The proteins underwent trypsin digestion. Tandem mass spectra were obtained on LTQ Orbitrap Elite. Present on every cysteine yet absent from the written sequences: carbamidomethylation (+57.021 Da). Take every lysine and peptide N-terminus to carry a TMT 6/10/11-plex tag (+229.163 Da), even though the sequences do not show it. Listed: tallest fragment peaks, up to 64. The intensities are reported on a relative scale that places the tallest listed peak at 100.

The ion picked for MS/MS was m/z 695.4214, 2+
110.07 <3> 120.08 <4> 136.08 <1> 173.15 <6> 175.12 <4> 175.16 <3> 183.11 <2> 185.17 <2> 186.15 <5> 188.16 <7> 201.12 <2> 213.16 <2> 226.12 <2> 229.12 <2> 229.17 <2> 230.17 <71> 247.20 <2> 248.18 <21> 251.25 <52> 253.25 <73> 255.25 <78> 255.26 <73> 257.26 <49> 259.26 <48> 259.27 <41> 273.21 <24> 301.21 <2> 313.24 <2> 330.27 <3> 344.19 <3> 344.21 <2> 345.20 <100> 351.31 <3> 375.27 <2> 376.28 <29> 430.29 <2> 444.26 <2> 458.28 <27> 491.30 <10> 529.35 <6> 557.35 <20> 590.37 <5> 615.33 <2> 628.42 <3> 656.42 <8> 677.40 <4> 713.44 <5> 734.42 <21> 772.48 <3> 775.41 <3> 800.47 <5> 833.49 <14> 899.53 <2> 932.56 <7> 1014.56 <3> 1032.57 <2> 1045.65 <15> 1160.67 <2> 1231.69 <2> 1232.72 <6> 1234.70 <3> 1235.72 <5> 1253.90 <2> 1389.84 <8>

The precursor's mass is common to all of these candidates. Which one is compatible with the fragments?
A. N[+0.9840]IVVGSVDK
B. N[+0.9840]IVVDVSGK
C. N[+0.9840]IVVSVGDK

A

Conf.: high
Labelled peaks:
376.28 → y1
491.30 → y2
590.37 → y3
677.40 → y4
734.42 → y5
833.49 → y6
932.56 → y7
1045.65 → y8
345.20 → b1
458.28 → b2
557.35 → b3
656.42 → b4
713.44 → b5
800.47 → b6
899.53 → b7
1014.56 → b8
430.29 → a2
529.35 → a3
628.42 → a4
772.48 → a6
1389.84 → precursor
230.17 → intact tag